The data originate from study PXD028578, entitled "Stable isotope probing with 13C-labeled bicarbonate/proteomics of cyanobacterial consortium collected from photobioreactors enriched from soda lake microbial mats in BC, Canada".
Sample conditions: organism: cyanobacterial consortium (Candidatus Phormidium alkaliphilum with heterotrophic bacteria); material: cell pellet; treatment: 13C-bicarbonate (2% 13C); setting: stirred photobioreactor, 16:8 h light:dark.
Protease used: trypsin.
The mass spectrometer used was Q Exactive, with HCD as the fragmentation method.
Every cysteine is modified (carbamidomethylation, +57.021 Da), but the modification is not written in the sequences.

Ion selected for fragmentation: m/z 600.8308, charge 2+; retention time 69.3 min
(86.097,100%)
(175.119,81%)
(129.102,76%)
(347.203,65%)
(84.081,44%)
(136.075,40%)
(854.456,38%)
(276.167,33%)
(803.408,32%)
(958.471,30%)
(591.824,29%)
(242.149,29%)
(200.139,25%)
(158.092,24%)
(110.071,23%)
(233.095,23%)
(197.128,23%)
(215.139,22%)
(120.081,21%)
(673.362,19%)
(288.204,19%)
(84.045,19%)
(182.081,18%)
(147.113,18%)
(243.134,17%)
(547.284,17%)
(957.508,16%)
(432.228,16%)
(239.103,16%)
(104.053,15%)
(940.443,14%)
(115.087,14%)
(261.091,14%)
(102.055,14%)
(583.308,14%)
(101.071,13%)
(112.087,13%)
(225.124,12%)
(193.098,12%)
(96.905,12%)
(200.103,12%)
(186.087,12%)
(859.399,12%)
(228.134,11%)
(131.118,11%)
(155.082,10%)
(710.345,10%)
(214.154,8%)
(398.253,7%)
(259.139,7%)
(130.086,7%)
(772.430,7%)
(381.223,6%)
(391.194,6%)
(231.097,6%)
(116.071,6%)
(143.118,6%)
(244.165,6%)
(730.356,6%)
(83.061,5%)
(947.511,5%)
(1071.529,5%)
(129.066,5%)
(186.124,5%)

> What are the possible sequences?
#1 QLRPMIDATR (very high)

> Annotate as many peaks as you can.
84.045 = imm. Q-NH3; 86.097 = imm. L/I; 101.071 = a1; 104.053 = imm. M; 112.087 = imm. R-NH3; 158.092 = y1-NH3; 175.119 = y1; 214.154 = a2; 225.124 = b2-NH3; 242.149 = b2; 259.139 = y2-NH3; 276.167 = y2; 347.203 = y3; 381.223 = b3-NH3; 398.253 = b3; 591.824 = prec-H2O++; 803.408 = y7; 854.456 = b7

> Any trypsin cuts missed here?
No missed sites.